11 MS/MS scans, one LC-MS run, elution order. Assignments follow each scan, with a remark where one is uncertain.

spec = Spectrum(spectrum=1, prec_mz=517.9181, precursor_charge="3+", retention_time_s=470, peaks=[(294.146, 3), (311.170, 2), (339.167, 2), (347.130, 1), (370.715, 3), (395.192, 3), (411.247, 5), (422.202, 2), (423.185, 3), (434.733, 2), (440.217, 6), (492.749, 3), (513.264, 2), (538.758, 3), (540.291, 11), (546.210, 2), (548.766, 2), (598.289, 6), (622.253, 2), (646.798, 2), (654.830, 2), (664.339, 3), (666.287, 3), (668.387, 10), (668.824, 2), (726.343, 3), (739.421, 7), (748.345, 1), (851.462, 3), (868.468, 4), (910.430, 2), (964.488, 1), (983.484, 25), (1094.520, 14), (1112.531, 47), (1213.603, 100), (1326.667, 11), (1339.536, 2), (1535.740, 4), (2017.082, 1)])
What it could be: not identified
Neutral mass: 1550.732 Da

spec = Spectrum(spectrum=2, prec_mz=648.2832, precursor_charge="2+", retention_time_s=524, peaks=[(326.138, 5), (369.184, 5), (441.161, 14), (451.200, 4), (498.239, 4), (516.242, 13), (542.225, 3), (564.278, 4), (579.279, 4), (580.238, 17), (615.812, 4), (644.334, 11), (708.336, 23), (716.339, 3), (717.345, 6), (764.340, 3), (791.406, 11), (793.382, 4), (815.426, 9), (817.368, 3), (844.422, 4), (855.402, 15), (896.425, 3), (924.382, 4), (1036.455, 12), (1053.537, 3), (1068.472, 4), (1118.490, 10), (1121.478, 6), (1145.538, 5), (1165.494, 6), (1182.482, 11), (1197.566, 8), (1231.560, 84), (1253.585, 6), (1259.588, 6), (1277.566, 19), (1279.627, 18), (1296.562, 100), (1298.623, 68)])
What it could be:
#1 LD(-18.01)DDFKEM(+15.99)ER, low, 45%
#2 LDD(-18.01)DFKEM(+15.99)ER, very low, 35%
#3 LDDD(-18.01)FKEM(+15.99)ER, very low, 10%
The fragments leave the site open.
Neutral mass: 1294.552 Da
Assigned peaks (first sequence):
451.200 → y3
580.238 → y4
708.336 → y5
855.402 → y6
1182.482 → y9
326.138 → b3
441.161 → b4
716.339 → b6
516.242 → y4-CH4SO
791.406 → y6-CH4SO

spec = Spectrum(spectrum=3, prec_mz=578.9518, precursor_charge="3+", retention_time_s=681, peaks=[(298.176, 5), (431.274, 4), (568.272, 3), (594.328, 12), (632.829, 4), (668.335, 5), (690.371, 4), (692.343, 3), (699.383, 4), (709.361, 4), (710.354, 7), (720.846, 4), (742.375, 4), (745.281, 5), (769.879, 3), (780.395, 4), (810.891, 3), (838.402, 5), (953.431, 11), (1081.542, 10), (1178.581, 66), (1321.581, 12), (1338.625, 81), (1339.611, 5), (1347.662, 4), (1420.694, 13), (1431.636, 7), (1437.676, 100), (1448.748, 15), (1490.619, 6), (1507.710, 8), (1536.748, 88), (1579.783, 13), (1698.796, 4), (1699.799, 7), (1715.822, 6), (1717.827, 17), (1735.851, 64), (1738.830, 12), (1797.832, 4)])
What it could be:
#1 (+27.99)-AVVVC(+57.02)PKDEDYKQR, high, 85%
Precursor mass error: -4.1 ppm | Cleavages seen: 9 of 13 | Neutral mass: 1733.834 Da | Order not fixed by the main ion series: A1-V2, P6-K7, K12-R14
Assigned peaks:
431.274 → y3
594.328 → y4
709.361 → y5
838.402 → y6
953.431 → y7
1178.581 → y9
1338.625 → y10
1437.676 → y11
1536.748 → y12
298.176 → b3
692.343 → y5-NH3
1321.581 → y10-NH3

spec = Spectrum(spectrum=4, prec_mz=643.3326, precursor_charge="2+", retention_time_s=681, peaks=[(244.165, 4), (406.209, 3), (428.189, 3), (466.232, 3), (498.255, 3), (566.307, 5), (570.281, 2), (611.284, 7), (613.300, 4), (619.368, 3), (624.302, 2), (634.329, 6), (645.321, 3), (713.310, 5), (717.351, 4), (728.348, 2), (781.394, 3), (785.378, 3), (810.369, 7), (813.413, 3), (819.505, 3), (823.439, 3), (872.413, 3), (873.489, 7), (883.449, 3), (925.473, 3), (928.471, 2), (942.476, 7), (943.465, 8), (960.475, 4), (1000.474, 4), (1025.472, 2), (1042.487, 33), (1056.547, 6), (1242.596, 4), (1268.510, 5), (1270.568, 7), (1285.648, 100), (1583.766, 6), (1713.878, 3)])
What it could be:
#1 T(-18.01)EISFRPNDPK, very low, 25%
#2 TE(-18.01)ISFRPNDPK, very low, 10%
The fragments leave the site open.
Neutral mass: 1284.651 Da
Assigned peaks (first sequence):
244.165 → y2
570.281 → y5
960.475 → y8
813.413 → b7
1042.487 → b9
942.476 → y8-H2O
943.465 → y8-NH3
1056.547 → y9-NH3
1025.472 → b9-NH3
634.329 → precursor-H2O²⁺

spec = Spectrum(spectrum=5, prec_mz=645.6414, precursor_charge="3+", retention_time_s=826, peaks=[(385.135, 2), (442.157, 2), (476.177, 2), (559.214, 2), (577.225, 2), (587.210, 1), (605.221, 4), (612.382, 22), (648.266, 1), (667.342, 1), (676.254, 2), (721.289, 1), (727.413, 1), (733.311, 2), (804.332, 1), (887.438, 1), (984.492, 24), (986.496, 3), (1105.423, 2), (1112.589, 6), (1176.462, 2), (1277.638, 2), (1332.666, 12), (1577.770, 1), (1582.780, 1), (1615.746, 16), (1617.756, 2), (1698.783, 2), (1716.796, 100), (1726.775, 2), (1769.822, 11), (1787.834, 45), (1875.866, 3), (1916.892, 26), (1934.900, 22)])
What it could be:
#1 FATD(-18.01)GEGYKPC(+57.02)DPQVIR, low, 45%
#2 FAT(-18.01)DGEGYKPC(+57.02)DPQVIR, very low, 20%
#3 FATDGE(-18.01)GYKPC(+57.02)DPQVIR, very low, 15%
The fragments leave the site open.
Neutral mass: 1933.902 Da
Assigned peaks (first sequence):
612.382 → y5
727.413 → y6
887.438 → y7
984.492 → y8
1112.589 → y9
1332.666 → y11
1615.746 → y14
1716.796 → y15
1787.834 → y16
1698.783 → y15-H2O
1769.822 → y16-H2O
1934.900 → precursor
385.135 → internal TD(-18.01)GE

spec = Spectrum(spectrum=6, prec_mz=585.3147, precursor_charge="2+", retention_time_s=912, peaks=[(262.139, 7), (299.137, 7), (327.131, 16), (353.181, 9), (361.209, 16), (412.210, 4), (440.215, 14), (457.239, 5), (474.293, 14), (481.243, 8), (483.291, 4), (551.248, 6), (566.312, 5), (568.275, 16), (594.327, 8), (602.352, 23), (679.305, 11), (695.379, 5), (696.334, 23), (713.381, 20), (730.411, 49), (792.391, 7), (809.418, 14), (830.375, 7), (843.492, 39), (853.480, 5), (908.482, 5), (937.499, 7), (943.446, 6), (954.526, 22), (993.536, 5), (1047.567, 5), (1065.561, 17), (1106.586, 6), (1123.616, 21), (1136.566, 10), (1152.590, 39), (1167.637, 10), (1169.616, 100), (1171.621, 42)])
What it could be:
#1 D(-18.01)TQLQQIVDK, low, 45%
#2 DT(-18.01)QLQQIVDK, low, 40%
The fragments leave the site open.
Neutral mass: 1168.615 Da
Assigned peaks (first sequence):
262.139 → y2
361.209 → y3
474.293 → y4
602.352 → y5
730.411 → y6
843.492 → y7
327.131 → b3
440.215 → b4
568.275 → b5
696.334 → b6
809.418 → b7
908.482 → b8
713.381 → y6-NH3
954.526 → y8-NH3
551.248 → b5-NH3
679.305 → b6-NH3
792.391 → b7-NH3
299.137 → a3
1169.616 → precursor
483.291 → internal LQQI

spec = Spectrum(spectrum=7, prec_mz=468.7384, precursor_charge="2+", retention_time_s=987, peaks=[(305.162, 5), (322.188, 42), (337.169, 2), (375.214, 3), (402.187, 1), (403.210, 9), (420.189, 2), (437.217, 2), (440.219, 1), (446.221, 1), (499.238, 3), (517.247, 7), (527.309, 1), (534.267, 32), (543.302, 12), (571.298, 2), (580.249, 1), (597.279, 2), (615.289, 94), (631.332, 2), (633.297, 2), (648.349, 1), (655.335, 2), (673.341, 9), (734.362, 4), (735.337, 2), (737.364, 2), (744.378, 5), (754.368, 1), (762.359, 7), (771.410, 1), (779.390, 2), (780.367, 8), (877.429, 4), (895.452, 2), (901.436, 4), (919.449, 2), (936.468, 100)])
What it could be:
#1 (+27.99)-FARPDFR, high, 85%
Precursor mass error: +1.0 ppm | Cleavages seen: 4 of 6 | Neutral mass: 935.462 Da | Order not fixed by the main ion series: F1-R3
Assigned peaks:
322.188 → y2
437.217 → y3
534.267 → y4
403.210 → b3
615.289 → b5
762.359 → b6
305.162 → y2-NH3
420.189 → y3-NH3
517.247 → y4-NH3
673.341 → y5-NH3
744.378 → y6-NH3
597.279 → b5-H2O
375.214 → a3
734.362 → a6
936.468 → precursor

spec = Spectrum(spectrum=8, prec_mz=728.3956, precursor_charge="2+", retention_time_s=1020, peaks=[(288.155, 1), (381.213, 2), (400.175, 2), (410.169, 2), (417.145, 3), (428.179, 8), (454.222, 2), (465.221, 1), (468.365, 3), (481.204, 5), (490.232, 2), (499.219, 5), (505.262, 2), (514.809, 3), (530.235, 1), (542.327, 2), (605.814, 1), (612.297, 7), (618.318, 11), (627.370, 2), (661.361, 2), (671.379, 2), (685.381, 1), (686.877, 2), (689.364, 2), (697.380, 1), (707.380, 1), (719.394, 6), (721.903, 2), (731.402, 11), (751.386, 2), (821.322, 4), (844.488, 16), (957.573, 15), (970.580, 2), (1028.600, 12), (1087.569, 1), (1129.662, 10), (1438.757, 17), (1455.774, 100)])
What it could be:
#1 (+27.99)-SPNTAILIKDEAR, moderate, 80%
#2 S(+27.99)PNTAILIKDEAR, very low, 5%
The fragments leave the site open.
Neutral mass: 1454.777 Da
Assigned peaks (first sequence):
490.232 → y4
618.318 → y5
731.402 → y6
844.488 → y7
957.573 → y8
1028.600 → y9
514.809 → y9²⁺
1129.662 → y10
428.179 → b4
499.219 → b5
612.297 → b6
605.814 → b11²⁺
410.169 → b4-H2O
481.204 → b5-H2O
707.380 → b7-H2O
719.394 → precursor-H2O²⁺
1455.774 → precursor

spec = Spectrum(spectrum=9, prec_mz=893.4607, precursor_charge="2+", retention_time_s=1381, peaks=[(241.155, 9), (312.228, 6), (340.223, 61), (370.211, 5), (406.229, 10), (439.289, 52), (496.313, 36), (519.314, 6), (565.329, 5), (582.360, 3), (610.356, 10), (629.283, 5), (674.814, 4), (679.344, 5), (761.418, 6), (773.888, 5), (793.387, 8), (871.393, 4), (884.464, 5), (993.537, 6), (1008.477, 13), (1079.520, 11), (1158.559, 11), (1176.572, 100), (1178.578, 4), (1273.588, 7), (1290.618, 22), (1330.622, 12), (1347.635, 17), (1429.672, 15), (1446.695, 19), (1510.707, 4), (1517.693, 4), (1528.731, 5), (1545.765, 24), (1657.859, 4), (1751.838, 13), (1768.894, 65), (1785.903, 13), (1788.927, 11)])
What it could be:
#1 (+27.99)-VIVVGNPANTNC(+57.02)LTASK, high, 90%
Precursor mass error: -1.3 ppm | Cleavages seen: 11 of 16 | Neutral mass: 1784.907 Da | Order not fixed by the main ion series: V1-I2, N9-T10, T14-K17
Assigned peaks:
406.229 → y4
519.314 → y5
679.344 → y6
793.387 → y7
1008.477 → y9
1079.520 → y10
1176.572 → y11
1290.618 → y12
1347.635 → y13
1446.695 → y14
1545.765 → y15
241.155 → b2
340.223 → b3
439.289 → b4
496.313 → b5
610.356 → b6
993.537 → b10
1158.559 → y11-H2O
1273.588 → y12-NH3
1429.672 → y14-NH3
1528.731 → y15-NH3
761.418 → b8-NH3
312.228 → a3
582.360 → a6
884.464 → precursor-H2O²⁺
370.211 → internal VVGN

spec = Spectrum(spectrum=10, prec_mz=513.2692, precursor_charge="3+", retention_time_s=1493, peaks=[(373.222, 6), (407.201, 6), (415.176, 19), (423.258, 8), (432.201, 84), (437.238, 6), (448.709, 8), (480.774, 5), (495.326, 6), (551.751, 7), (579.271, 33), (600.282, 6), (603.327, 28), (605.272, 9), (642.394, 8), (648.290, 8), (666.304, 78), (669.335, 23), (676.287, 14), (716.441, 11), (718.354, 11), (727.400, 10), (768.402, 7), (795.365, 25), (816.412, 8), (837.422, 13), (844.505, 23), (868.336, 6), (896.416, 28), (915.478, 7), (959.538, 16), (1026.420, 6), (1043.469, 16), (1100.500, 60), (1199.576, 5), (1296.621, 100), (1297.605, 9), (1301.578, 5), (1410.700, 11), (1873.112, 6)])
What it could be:
#1 KLPVGFT(-18.01)FSFPC(+57.02)R, low, 55%
#2 KLPVGFTFS(-18.01)FPC(+57.02)R, very low, 5%
The fragments leave the site open.
Neutral mass: 1536.786 Da
Assigned peaks (first sequence):
432.201 → y3
579.271 → y4
666.304 → y5
896.416 → y7
448.709 → y7²⁺
1043.469 → y8
1100.500 → y9
1199.576 → y10
600.282 → y10²⁺
1296.621 → y11
495.326 → b5
642.394 → b6
959.538 → b9
415.176 → y3-NH3
648.290 → y5-H2O
795.365 → y6-H2O

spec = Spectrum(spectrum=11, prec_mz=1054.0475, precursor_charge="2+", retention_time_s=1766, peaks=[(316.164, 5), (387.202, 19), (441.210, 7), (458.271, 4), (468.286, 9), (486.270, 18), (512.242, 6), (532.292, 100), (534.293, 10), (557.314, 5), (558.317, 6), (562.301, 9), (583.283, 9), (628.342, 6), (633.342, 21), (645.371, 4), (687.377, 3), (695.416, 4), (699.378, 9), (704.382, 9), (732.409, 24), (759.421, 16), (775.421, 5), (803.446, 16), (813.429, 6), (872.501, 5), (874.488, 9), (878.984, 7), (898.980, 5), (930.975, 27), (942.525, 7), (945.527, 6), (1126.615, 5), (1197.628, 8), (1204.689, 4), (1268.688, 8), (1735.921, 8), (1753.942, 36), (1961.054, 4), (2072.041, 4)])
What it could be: unknown
Neutral mass: 2106.080 Da

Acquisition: Sampled organism(s): Mus musculus. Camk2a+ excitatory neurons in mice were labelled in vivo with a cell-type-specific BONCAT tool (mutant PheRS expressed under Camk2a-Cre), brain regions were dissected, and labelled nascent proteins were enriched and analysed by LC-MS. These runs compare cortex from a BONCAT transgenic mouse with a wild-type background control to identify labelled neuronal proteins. Protein digestion was performed with trypsin. What were the spectra measured on? timsTOF Pro.